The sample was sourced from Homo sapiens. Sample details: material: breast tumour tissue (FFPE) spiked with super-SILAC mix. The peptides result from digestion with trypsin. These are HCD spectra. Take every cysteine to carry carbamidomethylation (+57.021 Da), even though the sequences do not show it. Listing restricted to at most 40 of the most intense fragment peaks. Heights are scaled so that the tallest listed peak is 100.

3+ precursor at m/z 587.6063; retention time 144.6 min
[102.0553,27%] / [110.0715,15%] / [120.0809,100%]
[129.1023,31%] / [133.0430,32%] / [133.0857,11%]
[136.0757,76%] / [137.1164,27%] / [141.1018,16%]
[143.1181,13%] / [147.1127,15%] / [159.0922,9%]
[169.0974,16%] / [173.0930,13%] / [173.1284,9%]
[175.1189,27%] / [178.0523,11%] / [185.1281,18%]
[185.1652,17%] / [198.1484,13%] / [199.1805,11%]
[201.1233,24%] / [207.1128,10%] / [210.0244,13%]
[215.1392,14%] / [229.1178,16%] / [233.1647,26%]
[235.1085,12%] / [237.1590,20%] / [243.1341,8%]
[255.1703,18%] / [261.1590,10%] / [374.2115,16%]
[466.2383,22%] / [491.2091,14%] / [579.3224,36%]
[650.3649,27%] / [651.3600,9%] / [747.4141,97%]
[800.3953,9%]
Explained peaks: y1 = 175.1189 | y3 = 466.2383 | y4 = 579.3224 | y5 = 650.3649 | y6 = 747.4141 | y6 2+ = 374.2115 | b2 = 261.1590 | b4 = 491.2091 | a2 = 233.1647 | internal PA-CO = 141.1018 | internal PA = 169.0974 | internal AL = 185.1281 | internal LD-CO = 201.1233 | internal LD = 229.1178 | imm. E = 102.0553 | imm. F = 120.0809 | imm. C(cam) = 133.0430 | imm. Y = 136.0757
Peptide matches:
* FLDDFESCPALYQR - high
Modifications: only the fixed ones
Theoretical neutral mass: 1759.7876 Da
Mass error: +5.4 ppm
Backbone bonds with an ion: 7 of 13
Protein: Gamma-glutamylaminecyclotransferase (GGACT, Q9BVM4)
Neutral mass: 1759.797 Da
Order taken from the database: F1-L2, F5-C8, Y12-Q13